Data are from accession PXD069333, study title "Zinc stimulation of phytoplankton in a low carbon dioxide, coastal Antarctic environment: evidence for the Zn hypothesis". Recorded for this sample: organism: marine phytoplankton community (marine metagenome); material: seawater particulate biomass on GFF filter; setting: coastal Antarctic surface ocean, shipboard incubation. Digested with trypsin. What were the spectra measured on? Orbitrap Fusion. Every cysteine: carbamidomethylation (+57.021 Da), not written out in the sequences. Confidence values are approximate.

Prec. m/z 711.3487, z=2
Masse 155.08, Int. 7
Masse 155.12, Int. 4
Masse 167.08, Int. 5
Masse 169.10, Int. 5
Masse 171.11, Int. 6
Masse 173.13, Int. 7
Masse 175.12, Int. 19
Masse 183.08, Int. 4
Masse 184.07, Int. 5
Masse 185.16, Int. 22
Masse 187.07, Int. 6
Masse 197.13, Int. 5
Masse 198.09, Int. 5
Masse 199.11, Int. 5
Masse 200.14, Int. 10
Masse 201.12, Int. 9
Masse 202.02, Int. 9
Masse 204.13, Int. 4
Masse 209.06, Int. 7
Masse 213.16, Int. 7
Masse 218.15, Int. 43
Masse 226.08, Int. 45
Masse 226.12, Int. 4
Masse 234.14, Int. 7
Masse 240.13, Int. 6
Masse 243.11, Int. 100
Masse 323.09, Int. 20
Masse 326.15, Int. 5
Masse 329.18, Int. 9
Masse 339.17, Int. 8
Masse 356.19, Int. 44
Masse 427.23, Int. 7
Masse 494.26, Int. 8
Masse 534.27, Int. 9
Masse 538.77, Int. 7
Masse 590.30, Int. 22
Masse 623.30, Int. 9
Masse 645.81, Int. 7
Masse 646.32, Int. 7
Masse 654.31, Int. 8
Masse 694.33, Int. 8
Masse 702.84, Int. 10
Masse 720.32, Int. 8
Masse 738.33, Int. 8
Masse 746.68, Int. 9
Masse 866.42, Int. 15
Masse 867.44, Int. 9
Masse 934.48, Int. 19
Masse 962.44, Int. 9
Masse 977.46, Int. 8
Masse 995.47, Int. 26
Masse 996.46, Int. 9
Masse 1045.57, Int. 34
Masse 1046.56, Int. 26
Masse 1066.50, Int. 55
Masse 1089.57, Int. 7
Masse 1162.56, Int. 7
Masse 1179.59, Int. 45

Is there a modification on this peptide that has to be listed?
No reportable modification.

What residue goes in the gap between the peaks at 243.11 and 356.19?
Peak-to-peak difference 113.08; matches leucine or isoleucine (L/I), residue mass 113.08.

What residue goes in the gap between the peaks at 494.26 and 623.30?
Gap 129.04: glutamate (E), residue mass 129.04.

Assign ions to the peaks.
218.15 y2 | 494.26 y4 | 623.30 y5 | 738.33 y6 | 866.42 y7 | 995.47 y8 | 1066.50 y9 | 1179.59 y10 | 590.30 y10++ | 654.31 y11++ | 243.11 b2 | 356.19 b3 | 427.23 b4 | 200.14 y2-H2O | 201.12 y2-NH3 | 329.18 y3-H2O | 720.32 y6-H2O | 977.46 y8-H2O | 1162.56 y10-NH3 | 645.81 y11-NH3++ | 226.08 b2-NH3 | 339.17 b3-NH3 | 702.84 parent-NH3++ | 646.32 y11-NH3++ M+1

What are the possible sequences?
NQLAEKDEFEAK (99%)

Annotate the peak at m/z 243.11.
m/z 243.11, ion b2, the first 2 residues (NQ), charge 1+.

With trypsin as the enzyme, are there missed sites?
1 missed: after K6.